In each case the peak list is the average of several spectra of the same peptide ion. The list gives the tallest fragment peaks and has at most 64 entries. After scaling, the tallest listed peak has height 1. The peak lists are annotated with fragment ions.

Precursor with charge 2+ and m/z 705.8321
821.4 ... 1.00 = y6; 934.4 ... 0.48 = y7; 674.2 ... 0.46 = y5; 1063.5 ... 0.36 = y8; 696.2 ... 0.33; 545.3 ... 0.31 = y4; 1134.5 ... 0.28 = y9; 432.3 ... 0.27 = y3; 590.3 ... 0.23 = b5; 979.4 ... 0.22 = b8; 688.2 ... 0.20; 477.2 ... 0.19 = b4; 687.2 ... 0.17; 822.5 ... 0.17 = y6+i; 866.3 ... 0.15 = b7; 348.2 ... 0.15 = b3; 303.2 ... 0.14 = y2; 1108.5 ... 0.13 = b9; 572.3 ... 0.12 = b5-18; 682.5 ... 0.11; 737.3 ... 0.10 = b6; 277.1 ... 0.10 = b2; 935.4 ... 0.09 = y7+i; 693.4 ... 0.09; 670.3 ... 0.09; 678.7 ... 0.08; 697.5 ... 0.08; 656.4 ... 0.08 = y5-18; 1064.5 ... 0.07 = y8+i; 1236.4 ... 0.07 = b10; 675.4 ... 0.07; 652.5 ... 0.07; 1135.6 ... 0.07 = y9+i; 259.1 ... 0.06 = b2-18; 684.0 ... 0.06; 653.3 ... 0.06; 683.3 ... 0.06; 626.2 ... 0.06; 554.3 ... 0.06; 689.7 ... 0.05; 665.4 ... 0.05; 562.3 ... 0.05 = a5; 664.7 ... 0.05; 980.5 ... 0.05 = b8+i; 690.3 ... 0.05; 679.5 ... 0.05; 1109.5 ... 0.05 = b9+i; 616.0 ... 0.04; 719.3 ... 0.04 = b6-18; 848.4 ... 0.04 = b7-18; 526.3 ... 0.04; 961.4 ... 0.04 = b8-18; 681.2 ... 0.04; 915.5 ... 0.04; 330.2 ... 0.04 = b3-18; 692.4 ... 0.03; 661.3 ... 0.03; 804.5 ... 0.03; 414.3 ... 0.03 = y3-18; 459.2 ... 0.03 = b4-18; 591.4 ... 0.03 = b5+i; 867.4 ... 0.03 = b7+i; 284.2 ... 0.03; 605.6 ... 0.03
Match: M[Oxidation]EAEIFELEQR, probability 0.99
Mods: oxidation on M1; Molecular formula: C60H95N15O22S; Theoretical neutral mass: 1409.6497 Da; Bond coverage: 9 of 10; Protein: ATP synthase subunit 4, mitochondrial (atp4, O94373); Residues: 169-179; Species: Schizosaccharomyces pombe

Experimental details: The sample derives from Schizosaccharomyces pombe. Fragmentation was carried out by CID. Fragment tolerance: 0.5 m/z.